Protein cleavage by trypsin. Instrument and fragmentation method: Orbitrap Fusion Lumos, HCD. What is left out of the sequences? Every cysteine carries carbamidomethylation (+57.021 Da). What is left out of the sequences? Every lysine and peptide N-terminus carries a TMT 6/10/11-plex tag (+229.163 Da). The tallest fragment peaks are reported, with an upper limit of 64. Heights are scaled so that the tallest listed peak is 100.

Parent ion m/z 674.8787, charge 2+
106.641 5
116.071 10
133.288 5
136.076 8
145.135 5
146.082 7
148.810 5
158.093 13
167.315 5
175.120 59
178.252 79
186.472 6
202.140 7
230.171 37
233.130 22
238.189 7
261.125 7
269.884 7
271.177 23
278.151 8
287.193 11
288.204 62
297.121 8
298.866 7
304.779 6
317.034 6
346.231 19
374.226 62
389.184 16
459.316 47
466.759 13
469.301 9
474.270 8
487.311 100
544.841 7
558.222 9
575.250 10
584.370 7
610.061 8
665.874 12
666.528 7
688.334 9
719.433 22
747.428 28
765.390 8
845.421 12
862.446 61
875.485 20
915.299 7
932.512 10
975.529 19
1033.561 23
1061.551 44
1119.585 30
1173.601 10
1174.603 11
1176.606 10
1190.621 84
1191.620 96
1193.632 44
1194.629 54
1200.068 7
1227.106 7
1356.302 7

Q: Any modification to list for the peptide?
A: No reportable modification.

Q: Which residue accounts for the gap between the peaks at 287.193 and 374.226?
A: The two peaks differ by 87.033; this matches serine (S), residue mass 87.032.

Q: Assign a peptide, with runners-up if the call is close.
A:
1. GSLPYQGEIR (99%)

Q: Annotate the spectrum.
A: 136.076 -> immonium Y | 158.093 -> y1-NH3 | 175.120 -> y1 | 230.171 -> intact tag | 233.130 -> internal-PY-CO | 261.125 -> internal-PY | 271.177 -> y2-NH3 | 287.193 -> b1 | 288.204 -> y2 | 346.231 -> a2 | 374.226 -> b2 | 389.184 -> internal-PYQ | 459.316 -> a3 | 469.301 -> b3-H2O | 474.270 -> y4 | 487.311 -> b3 | 575.250 -> internal-PYQGE | 665.874 -> precursor-H2O 2+ | 688.334 -> internal-PYQGEI | 719.433 -> a5 | 747.428 -> b5 | 765.390 -> y6 | 845.421 -> y7-NH3 | 862.446 -> y7 | 875.485 -> b6 | 932.512 -> b7 | 975.529 -> y8 | 1033.561 -> a8 | 1061.551 -> b8

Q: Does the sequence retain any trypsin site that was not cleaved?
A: None were missed.

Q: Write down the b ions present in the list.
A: b1, b2, b3, b5, b6, b7 and b8.

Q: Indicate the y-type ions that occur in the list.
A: y1, y2, y4, y6, y7 and y8.